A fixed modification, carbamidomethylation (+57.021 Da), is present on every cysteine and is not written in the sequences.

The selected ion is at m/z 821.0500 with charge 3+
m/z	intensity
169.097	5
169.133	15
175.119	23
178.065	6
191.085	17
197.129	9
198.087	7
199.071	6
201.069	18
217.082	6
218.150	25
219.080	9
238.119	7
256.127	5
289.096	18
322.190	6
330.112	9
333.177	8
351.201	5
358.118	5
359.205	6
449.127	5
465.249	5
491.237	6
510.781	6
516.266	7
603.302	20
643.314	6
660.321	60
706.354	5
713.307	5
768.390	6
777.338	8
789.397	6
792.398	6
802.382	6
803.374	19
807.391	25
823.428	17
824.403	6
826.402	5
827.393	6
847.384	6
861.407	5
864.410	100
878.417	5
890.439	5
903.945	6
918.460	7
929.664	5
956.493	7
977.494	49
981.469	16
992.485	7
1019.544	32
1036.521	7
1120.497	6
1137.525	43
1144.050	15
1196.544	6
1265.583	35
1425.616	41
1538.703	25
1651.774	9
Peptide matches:
#1 [Carbamyl]-MSESGFKLLCQCLGFGSGHFR (confidence 90%)
PTMs: carbamylation on the N-terminus; Calculated mass: 2460.1137 Da; Matched intensity: 61%; Protein: Fibronectin (FN1, P02751); Species: Homo sapiens; Neutral mass: 2460.128 Da
Fragment annotation: {"y1": 175.119, "int. SE-H2O": 199.071, "int. SE": 217.082, "int. CQ": 289.096, "y2": 322.190, "int. CQC": 449.127, "y4": 516.266, "y5": 603.302, "y6": 660.321, "y12²⁺": 713.307, "y7": 807.391, "y14²⁺": 826.402, "y8-NH3": 847.384, "y8": 864.410, "y15²⁺": 890.439, "y9": 977.494, "y17²⁺": 992.485, "b9": 1036.521, "y10-NH3": 1120.497, "y10": 1137.525, "y20²⁺": 1144.050, "b10": 1196.544, "y11": 1265.583, "y12": 1425.616, "y13": 1538.703, "y14": 1651.774}

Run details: The biological source of the sample is Homo sapiens. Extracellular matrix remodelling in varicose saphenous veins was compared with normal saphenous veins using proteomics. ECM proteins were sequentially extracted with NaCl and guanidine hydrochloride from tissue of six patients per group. Sample conditions: material: saphenous vein tissue; clinical group: varicose vein; extract: 4 M guanidine hydrochloride extract. The enzyme used for digestion was trypsin. The peptide ions were fragmented by HCD.